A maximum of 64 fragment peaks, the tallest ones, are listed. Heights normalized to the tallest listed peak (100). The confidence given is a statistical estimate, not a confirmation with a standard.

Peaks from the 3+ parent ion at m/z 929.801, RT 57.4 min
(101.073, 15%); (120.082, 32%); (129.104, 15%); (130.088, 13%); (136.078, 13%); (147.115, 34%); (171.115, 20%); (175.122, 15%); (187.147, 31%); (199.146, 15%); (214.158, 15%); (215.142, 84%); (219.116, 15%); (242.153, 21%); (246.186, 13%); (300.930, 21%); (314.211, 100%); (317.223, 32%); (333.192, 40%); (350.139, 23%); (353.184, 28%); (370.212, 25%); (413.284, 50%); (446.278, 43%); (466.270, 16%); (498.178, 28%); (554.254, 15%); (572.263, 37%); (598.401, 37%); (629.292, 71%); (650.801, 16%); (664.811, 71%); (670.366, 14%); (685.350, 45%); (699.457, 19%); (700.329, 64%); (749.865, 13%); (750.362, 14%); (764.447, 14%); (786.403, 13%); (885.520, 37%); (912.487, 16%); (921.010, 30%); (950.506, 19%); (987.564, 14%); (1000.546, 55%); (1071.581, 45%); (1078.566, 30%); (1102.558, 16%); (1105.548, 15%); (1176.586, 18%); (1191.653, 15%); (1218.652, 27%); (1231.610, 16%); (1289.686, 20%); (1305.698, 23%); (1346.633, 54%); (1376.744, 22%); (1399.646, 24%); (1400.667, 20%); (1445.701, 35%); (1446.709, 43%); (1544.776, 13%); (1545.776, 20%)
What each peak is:
- 664.81: b12++
- 629.29: b11++
- 700.33: b13++
- 1000.55: y10
- 413.28: y4-NH3
- 1071.58: y11
- 598.40: y6
- 885.52: y9
- 147.12: y1
- 317.22: y3
- 120.08: imm. F
- 1218.65: y12
- 1399.65: b13
- 242.15: AAV internal
- 171.12: b2
- 1289.69: y13
- 129.10: y1-H2O
- 101.07: imm. Q
- 750.36: b14++ M+1
- 749.87: b14++
- 130.09: y1-NH3
- 246.19: y2
Call: AVLEM[Oxidation]VHQSMDAAVAFAN[Deamidated]GETPAIAVK (0.50); or AVLEMVHQSM[Oxidation]DAAVAFAN[Deamidated]GETPAIAVK (0.45)
Positional isomers that this scan does not fully resolve.

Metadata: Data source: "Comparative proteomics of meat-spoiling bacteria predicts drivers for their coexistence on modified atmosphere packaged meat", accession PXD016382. Recorded for this sample: material: bacterial cells; medium: meat simulation medium; time: exponential growth phase. Proteolysis: trypsin. Measured on Q Exactive HF-X (HCD).